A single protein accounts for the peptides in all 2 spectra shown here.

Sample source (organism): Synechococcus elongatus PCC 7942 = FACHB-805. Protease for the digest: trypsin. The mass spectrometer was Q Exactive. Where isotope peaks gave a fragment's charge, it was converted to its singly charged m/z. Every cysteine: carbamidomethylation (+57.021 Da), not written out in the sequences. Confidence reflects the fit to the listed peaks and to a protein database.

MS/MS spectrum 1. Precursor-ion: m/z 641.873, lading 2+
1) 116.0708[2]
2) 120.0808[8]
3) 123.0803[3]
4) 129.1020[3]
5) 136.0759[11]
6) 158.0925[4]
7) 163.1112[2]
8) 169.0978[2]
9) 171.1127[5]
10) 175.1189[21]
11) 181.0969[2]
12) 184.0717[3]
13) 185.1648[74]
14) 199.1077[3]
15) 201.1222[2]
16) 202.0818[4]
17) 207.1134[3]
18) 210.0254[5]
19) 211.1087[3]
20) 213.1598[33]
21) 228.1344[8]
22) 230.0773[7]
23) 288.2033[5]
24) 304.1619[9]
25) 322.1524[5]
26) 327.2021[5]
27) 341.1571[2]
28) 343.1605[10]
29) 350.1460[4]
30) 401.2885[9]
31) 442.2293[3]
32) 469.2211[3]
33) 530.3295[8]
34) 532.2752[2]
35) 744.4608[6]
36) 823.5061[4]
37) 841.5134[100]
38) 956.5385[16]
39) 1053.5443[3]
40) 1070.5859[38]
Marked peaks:
mz,ion
175.12,y1
288.20,y2
401.29,y3
530.33,y4
744.46,y6
841.51,y7
956.54,y8
1070.59,y9
213.16,b2
327.20,b3
442.23,b4
158.09,y1-NH3
823.51,y7-H2O
185.16,a2
171.11,internal-PT-CO
181.10,internal-PT-H2O
199.11,internal-PT
202.08,internal-ND-CO
228.13,internal-LN
230.08,internal-ND
343.16,internal-LND
Interpretation: VLNDPTLELLR 99%

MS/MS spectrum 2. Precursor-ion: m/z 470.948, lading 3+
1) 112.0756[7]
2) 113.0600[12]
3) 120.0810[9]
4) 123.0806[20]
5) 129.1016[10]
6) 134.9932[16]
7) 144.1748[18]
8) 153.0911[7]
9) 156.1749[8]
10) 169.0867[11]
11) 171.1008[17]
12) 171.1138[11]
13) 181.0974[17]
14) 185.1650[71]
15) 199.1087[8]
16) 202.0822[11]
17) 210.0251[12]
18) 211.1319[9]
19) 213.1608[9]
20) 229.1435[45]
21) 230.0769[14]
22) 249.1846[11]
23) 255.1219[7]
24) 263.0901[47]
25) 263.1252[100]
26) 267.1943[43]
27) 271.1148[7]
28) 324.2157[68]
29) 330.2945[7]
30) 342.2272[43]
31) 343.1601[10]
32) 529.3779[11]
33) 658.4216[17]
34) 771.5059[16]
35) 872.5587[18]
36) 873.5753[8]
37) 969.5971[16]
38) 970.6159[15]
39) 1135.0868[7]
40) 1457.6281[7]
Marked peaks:
mz,ion
529.38,y4
658.42,y5
771.51,y6
872.56,y7
969.60,y8
213.16,b2
129.10,y1-H2O
185.17,a2
Interpretation: VLNDPTLELLRK 99%

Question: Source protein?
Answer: Delta-aminolevulinic acid dehydratase (hemB, P43087).

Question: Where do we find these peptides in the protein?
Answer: VLNDPTLELLR (141-151), VLNDPTLELLRK (141-152).

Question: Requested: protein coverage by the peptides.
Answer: They account for 12 of the protein's 326 residues (4%).